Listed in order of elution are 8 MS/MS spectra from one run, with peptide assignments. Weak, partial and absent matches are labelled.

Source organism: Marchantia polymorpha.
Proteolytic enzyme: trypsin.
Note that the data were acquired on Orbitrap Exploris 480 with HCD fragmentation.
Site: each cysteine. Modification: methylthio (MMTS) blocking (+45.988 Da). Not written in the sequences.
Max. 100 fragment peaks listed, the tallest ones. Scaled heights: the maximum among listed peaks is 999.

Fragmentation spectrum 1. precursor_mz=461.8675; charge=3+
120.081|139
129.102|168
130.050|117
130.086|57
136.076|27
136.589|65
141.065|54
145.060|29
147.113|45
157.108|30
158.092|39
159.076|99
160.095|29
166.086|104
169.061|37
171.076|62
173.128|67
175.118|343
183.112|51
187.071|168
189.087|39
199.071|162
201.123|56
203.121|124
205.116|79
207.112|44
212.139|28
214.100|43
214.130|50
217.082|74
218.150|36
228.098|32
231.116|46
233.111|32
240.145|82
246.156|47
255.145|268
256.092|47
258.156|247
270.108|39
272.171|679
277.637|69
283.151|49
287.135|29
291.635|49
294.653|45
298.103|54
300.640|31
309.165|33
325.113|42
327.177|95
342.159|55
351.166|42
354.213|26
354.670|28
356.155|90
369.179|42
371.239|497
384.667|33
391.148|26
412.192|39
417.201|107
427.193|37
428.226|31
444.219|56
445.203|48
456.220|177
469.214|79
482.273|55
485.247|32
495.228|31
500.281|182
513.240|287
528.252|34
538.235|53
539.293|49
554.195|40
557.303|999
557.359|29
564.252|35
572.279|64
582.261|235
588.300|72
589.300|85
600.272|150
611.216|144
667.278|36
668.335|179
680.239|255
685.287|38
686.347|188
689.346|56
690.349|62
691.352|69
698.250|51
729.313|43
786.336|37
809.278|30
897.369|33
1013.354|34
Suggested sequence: RTS[Phospho]EGSEGEVPR
Confidence: 90%
Also possible: RT[Phospho]SEGSEGEVPR (prob. 5%)
Same sequence; the site is what is uncertain.
Assignments for the leading candidate: 136.589 = y2++, 145.060 = int(GS), 157.108 = y1-H2O+, 158.092 = y1-NH3+, 159.076 = int(EG-CO), 169.061 = int(EG-H2O), 175.118 = y1+, 187.071 = int(EG), 189.087 = int(SE-CO), 199.071 = int(SE-H2O), 217.082 = int(SE), 240.145 = b2-H2O+, 255.145 = y2-NH3+, 258.156 = b2+, 272.171 = y2+, 300.640 = b6-H3PO4++, 327.177 = b3-H3PO4+, 354.213 = y3-NH3+, 371.239 = y3+, 456.220 = b4-H3PO4+, 482.273 = y4-H2O+, 500.281 = y4+, 513.240 = b5-H3PO4+, 539.293 = y5-H2O+, 554.195 = b4+, 557.303 = y5+, 600.272 = b6-H3PO4+, 611.216 = b5+, 668.335 = y6-H2O+, 680.239 = b6-H2O+, 686.347 = y6+, 698.250 = b6+, 729.313 = b7-H3PO4+, 786.336 = b8-H3PO4+, 809.278 = b7-H2O+, 1013.354 = b9+

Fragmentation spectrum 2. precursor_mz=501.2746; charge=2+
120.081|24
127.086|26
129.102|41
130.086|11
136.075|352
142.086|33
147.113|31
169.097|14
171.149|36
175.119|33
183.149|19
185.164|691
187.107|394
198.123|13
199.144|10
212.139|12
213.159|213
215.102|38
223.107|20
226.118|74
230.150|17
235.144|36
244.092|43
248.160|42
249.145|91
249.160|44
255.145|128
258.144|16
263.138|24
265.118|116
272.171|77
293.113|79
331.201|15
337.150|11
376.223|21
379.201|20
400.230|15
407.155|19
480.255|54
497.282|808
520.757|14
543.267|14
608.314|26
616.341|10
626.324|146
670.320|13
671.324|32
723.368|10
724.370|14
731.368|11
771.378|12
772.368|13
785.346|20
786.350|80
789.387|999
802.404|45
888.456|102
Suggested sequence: LVYEPQPR
Confidence: 99%
Assignments: 136.075 = imm. Y, 175.119 = y1+, 185.164 = a2+, 198.123 = int(PQ-CO), 213.159 = b2+, 226.118 = int(PQ), 235.144 = int(VY-CO), 249.145 = y4++, 255.145 = y2-NH3+, 263.138 = int(VY), 265.118 = int(YE-CO), 272.171 = y2+, 293.113 = int(YE), 376.223 = b3+, 400.230 = y3+, 480.255 = y4-NH3+, 497.282 = y4+, 608.314 = y5-H2O+, 626.324 = y5+, 771.378 = y6-H2O+, 772.368 = y6-NH3+, 789.387 = y6+, 888.456 = y7+

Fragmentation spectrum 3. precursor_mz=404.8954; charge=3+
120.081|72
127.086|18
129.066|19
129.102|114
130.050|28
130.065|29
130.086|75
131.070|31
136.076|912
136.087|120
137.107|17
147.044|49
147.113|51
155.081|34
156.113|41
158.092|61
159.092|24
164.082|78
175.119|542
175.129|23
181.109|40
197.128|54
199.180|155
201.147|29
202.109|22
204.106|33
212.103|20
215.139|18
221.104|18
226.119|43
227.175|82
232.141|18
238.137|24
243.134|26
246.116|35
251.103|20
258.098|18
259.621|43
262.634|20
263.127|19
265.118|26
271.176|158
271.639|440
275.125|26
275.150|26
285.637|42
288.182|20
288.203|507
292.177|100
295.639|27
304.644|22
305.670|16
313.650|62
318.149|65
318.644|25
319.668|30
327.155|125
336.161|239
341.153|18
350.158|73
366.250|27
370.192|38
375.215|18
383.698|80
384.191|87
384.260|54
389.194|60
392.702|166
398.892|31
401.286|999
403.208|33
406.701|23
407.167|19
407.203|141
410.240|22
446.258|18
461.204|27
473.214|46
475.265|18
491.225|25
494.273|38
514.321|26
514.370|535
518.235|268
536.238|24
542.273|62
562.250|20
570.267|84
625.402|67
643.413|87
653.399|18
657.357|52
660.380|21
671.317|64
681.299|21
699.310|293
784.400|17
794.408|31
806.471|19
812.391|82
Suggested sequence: [Delta:H(2)C(2)]-HKDYEIIIR
Confidence: 85%
Assignments: 136.076 = imm. Y, 136.087 = a1+, 158.092 = y1-NH3+, 164.082 = b1+, 175.119 = y1+, 199.180 = int(II-CO), 201.147 = y3++, 204.106 = b3++, 215.139 = int(EI-CO), 227.175 = int(II), 243.134 = int(EI), 271.176 = y2-NH3+, 275.150 = b2-NH3+, 285.637 = b4++, 288.203 = y2+, 292.177 = b2+, 341.153 = b5-H2O++, 350.158 = b5++, 384.260 = y3-NH3+, 389.194 = b3-H2O+, 398.892 = p-H2O+++, 401.286 = y3+, 406.701 = b6++, 407.203 = b3+, 514.370 = y4+, 536.238 = int(KDYE), 542.273 = a4+, 570.267 = b4+, 625.402 = y5-H2O+, 643.413 = y5+, 671.317 = a5+, 681.299 = b5-H2O+, 699.310 = b5+, 784.400 = a6+, 806.471 = y6+, 812.391 = b6+

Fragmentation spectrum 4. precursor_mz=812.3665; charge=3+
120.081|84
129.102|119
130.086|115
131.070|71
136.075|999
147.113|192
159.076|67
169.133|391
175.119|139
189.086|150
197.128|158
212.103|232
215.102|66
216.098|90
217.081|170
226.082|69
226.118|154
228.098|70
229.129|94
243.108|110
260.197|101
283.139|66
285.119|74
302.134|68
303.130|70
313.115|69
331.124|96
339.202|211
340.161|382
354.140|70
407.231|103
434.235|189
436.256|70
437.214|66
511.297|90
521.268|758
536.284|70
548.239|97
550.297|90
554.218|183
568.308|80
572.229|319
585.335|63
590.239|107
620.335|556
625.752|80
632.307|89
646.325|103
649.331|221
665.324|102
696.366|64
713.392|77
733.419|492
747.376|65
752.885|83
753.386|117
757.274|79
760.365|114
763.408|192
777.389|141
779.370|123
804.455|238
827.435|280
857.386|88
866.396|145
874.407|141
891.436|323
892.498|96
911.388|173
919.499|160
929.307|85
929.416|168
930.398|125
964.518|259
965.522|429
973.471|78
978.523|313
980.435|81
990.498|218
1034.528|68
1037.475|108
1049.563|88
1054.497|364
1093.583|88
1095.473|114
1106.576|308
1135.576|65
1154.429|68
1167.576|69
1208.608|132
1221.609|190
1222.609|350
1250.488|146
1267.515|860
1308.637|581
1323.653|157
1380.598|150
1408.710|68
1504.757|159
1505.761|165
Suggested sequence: IPQPNDNSNDGDLYNQQNM[Oxidation]LK picked at isotope +1
Confidence: 99%
Assignments: 129.102 = y1-H2O+, 130.086 = y1-NH3+, 136.075 = imm. Y, 147.113 = y1+, 260.197 = y2+, 339.202 = b3+, 340.161 = int(QPN), 407.231 = y3+, 436.256 = b4+, 437.214 = int(PQPN), 521.268 = y4+, 550.297 = b5+, 585.335 = y5-CH4SO+, 632.307 = y5-NH3+, 649.331 = y5+, 665.324 = b6+, 713.392 = y6-CH4SO+, 760.365 = y6-NH3+, 777.389 = y6+, 779.370 = b7+, 827.435 = y7-CH4SO+, 866.396 = b8+, 874.407 = y7-NH3+, 891.436 = y7+, 980.435 = b9+, 990.498 = y8-CH4SO+, 1037.475 = y8-NH3+, 1054.497 = y8+, 1095.473 = b10+, 1167.576 = y9+, 1250.488 = b12-NH3+, 1267.515 = b12+, 1380.598 = b13+

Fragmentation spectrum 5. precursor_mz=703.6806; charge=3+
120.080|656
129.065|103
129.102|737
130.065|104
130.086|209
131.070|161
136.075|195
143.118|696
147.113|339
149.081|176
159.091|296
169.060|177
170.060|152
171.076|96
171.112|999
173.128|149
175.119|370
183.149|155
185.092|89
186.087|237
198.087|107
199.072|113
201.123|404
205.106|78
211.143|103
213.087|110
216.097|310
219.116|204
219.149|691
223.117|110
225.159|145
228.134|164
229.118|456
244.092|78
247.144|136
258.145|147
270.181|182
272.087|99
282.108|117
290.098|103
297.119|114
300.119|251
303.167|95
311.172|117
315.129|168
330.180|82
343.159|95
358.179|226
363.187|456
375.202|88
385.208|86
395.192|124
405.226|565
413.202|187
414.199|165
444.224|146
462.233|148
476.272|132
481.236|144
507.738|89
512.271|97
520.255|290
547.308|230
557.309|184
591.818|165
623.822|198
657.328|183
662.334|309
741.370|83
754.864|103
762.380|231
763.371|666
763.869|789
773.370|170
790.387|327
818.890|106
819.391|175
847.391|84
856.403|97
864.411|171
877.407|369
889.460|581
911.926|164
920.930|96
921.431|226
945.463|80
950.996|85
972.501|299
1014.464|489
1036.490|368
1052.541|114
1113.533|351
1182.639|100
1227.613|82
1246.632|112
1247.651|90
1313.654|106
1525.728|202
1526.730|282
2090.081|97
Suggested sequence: VAVEGQPDSIVHDIEN[Deamidated]MVR
Confidence: 99%
Assignments: 143.118 = a2+, 171.112 = b2+, 175.119 = y1+, 270.181 = b3+, 282.108 = int(PDS-H2O), 297.119 = int(EGQ-H2O), 300.119 = int(PDS), 315.129 = int(EGQ), 405.226 = y3+, 413.202 = int(PDSI), 414.199 = int(VEGQ), 507.738 = y8++, 512.271 = int(PDSIV), 520.255 = y4+, 657.328 = y11++, 762.380 = y6+, 763.371 = y13++, 763.869 = y13++ 13C, 818.890 = y14-NH3++, 819.391 = y14-NH3++ 13C, 847.391 = y15-NH3++, 877.407 = y7+, 1014.464 = y8+, 1113.533 = y9+, 1313.654 = y11+, 1525.728 = y13+, 1526.730 = y13+ 13C

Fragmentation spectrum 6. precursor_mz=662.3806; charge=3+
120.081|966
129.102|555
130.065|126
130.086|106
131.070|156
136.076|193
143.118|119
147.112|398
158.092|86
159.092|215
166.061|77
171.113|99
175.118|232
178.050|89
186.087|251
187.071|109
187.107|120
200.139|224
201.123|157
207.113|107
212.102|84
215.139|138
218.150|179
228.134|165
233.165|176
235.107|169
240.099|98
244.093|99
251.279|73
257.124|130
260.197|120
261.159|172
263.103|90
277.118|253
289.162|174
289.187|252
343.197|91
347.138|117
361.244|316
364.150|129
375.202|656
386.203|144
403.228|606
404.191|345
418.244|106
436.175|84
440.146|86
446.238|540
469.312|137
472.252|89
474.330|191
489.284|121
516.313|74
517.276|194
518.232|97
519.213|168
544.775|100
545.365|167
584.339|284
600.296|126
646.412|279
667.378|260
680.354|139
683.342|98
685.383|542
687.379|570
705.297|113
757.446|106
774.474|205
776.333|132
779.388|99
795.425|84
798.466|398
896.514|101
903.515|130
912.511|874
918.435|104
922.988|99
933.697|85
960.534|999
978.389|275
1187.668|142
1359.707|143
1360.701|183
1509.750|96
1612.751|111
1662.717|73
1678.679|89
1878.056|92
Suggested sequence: K[Methyl]VVQDTINIGEQTALTLK
Confidence: 80%
Assignments: 129.102 = y1-H2O+, 130.086 = y1-NH3+, 147.112 = y1+, 260.197 = y2+, 343.197 = b6++, 361.244 = y3+, 469.312 = b4+, 474.330 = y4+, 545.365 = y5+, 584.339 = b5+, 646.412 = y6+, 667.378 = b6-H2O+, 685.383 = b6+, 757.446 = y7-NH3+, 774.474 = y7+, 798.466 = b7+, 903.515 = y8+, 912.511 = b8+, 960.534 = y9+, 1187.668 = y11+

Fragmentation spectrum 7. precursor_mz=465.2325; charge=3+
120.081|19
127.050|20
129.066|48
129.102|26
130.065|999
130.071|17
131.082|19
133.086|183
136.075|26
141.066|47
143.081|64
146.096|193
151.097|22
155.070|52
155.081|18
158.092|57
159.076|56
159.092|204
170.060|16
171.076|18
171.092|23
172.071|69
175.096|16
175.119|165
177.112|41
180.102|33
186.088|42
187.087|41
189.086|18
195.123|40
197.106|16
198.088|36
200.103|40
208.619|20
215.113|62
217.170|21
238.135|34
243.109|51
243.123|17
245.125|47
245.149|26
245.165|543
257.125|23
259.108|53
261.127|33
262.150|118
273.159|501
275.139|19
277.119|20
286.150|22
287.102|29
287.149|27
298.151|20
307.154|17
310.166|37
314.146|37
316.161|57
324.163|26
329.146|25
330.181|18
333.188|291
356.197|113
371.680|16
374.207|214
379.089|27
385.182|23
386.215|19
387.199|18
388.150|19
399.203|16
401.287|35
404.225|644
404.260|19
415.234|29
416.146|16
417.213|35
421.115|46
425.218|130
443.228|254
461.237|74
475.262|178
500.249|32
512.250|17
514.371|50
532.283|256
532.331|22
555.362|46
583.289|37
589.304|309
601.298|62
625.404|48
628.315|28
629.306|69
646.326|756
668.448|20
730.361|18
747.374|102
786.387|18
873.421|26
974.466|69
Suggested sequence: [Delta:H(2)C(2)]-VFTSWTGGGAAASR
Confidence: 85%
Assignments: 120.081 = imm. F, 129.066 = int(GA), 131.082 = int(TG-CO), 141.066 = int(TG-H2O), 143.081 = int(AA), 158.092 = y1-NH3+, 159.076 = int(TG), 159.092 = imm. W, 171.076 = int(TS-H2O), 172.071 = int(GGG), 175.119 = y1+, 186.088 = int(GGA), 189.086 = int(TS), 200.103 = int(GAA), 238.135 = y5++, 243.109 = int(GGGA), 245.125 = y2-NH3+, 245.165 = a2+, 257.125 = int(GGAA), 262.150 = y2+, 273.159 = b2+, 286.150 = y7-H2O++, 316.161 = y3-NH3+, 333.188 = y3+, 356.197 = b3-H2O+, 374.207 = b3+, 386.215 = y4-H2O+, 387.199 = y4-NH3+, 404.225 = y4+, 443.228 = b4-H2O+, 461.237 = b4+, 475.262 = y5+, 532.283 = y6+, 589.304 = y7+, 628.315 = y8-H2O+, 629.306 = b5-H2O+, 646.326 = y8+, 730.361 = b6-H2O+, 747.374 = y9+

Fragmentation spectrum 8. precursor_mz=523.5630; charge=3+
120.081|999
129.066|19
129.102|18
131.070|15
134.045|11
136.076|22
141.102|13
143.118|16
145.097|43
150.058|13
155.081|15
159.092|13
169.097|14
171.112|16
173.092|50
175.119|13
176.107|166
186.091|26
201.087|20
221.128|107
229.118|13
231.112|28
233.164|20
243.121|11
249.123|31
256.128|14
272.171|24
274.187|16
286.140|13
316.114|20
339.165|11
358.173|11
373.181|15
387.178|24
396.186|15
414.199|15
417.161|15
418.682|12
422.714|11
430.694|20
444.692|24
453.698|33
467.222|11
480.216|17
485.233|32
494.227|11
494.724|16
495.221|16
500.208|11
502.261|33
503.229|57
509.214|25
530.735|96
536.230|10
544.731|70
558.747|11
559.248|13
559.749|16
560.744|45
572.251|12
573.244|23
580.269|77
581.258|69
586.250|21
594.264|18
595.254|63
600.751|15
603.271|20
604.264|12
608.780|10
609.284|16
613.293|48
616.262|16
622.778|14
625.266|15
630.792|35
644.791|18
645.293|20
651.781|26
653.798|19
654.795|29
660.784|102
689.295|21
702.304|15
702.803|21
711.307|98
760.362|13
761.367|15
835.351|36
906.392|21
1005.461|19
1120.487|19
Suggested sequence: FTAEDVAPPLQEVD with a calcium ion in place of two protons (+37.947 Da) (unlocalised)
Confidence: 40%
Assignments: 120.081 = imm. F, 134.045 = y1+, 221.128 = a2+, 231.112 = b2-H2O+, 249.123 = b2+, 286.140 = int(DVA), 316.114 = int(AED), 417.161 = int(TAED), 645.293 = b6-H2O+, 835.351 = y7+, 906.392 = y8+, 1005.461 = y9+, 1120.487 = y10+